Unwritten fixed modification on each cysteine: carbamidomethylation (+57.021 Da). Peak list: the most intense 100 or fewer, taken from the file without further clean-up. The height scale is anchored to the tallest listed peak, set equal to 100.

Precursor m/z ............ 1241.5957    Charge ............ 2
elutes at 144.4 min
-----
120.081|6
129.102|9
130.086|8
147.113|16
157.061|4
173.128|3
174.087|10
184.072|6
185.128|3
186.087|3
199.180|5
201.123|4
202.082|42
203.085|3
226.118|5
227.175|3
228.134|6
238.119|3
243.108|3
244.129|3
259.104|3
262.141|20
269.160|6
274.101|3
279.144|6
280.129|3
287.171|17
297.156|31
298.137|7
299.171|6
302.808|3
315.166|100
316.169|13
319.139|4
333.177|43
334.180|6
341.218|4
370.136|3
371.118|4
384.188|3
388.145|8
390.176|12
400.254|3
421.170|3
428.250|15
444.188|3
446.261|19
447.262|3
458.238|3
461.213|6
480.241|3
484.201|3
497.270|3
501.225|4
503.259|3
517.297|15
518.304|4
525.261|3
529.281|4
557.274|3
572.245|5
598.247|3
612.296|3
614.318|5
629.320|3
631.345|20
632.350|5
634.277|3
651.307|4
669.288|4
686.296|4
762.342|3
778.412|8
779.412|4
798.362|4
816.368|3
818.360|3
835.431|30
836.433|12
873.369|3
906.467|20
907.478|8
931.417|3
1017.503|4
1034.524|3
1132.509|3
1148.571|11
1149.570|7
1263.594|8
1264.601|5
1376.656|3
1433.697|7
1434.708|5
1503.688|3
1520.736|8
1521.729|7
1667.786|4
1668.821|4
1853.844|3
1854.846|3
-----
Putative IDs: {"NSLINSGEFSGLDNQAGFNAIADK": "confident"}
Mods: none; Monoisotopic mass: 2481.1772 Da; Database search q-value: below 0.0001; Precursor neutral mass: 2481.177 Da; Stretches of unproven order: N1-S2, N5-S6, G7-E8, G11-L12
Labelled peaks:
immonium F: 120.081
y1-H2O: 129.102
y1-NH3: 130.086
y1: 147.113
int SL-CO: 173.128
a2: 174.087
b2-H2O: 184.072
int AI: 185.128
int NA: 186.087
int LI-CO: 199.180
int SL: 201.123
b2: 202.082
b2 M+1: 203.085
int LI: 227.175
int IN: 228.134
int NQ: 243.108
y2-H2O: 244.129
int NSG: 259.104
y2: 262.141
int SGE: 274.101
a3: 287.171
b3-H2O: 297.156
b3-NH3: 298.137
int NAI: 299.171
b3: 315.166
b3 M+1: 316.169
int GFN: 319.139
y3: 333.177
y3 M+1: 334.180
int LIN: 341.218
int NSGE: 388.145
int AGFN: 390.176
a4: 400.254
int SGEF: 421.170
b4: 428.250
y4: 446.261
y4 M+1: 447.262
y5: 517.297
y5 M+1: 518.304
b5-NH3: 525.261
b6-NH3: 612.296
y6-NH3: 614.318
b6: 629.320
y6: 631.345
y6 M+1: 632.350
y7: 778.412
y7 M+1: 779.412
b8-NH3: 798.362
y8: 835.431
y8 M+1: 836.433
y9: 906.467
y9 M+1: 907.478
y10-NH3: 1017.503
y10: 1034.524
y11: 1148.571
y11 M+1: 1149.570
y12: 1263.594
y12 M+1: 1264.601
y14: 1433.697
y14 M+1: 1434.708
y15-NH3: 1503.688
y15: 1520.736
y15 M+1: 1521.729
y16: 1667.786
y18: 1853.844
y18 M+1: 1854.846

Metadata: The study's record names Candida albicans and Proteus mirabilis HI4320. The study asks why coinfection of enterocytes with Candida albicans and Proteus mirabilis causes more host cell damage than either microbe alone. For proteomics, P. mirabilis was grown in plain cell culture medium (KBM) or in Candida-conditioned KBM (CCM) for 5 h. Bacterial pellets (proteome) and supernatants (secretome) were analysed to compare hemolysin HpmA abundance. Recorded for this sample: strain: HI4320; medium: KBM cell culture medium; treatment: none (unconditioned medium); time: 5 h. For digestion, trypsin was used. Recorded on Q Exactive HF.